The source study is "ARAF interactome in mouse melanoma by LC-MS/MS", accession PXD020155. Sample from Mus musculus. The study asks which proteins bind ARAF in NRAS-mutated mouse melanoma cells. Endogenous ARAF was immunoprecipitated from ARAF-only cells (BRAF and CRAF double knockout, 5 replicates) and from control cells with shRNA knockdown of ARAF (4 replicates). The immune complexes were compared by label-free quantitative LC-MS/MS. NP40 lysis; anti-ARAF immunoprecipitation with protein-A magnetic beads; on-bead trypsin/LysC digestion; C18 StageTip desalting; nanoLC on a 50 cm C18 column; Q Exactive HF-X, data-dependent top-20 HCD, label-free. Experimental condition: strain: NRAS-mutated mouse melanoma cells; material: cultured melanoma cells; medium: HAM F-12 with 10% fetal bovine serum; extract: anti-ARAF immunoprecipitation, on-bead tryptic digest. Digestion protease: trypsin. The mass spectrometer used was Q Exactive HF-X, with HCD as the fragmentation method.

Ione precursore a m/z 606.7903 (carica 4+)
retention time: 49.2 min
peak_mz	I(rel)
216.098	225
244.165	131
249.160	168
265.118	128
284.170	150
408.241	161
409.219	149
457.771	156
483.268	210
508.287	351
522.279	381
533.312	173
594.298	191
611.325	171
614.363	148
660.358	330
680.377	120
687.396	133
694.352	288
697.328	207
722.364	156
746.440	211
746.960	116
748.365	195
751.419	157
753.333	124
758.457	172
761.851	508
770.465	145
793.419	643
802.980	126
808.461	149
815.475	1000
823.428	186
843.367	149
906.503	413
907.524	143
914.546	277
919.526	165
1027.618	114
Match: KGLSFFAFDHNEEYQQAQHK, 90%
Modifications: none; Error: +1.1 ppm; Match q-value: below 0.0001; Protein: Ribosome quality control complex subunit TCF25 (Tcf25, Q8R3L2); Protein positions: 243-262; Measured neutral mass: 2423.132 Da
What each peak is:
284.170 y2
483.268 y4
611.325 y5
533.312 b5
680.377 b6
751.419 b7
697.328 b12++
761.851 b13++
594.298 y5-NH3
722.364 y6-NH3
753.333 b13-NH3++
Further peaks fit a co-eluting peptide: SQIHDIVLVGGSTRIPK, 3+, precursor 607.35. Ions: b2 216.098, y2 244.165, b6 694.352, b7 793.419, y8 815.475, b8 906.503, y9 914.546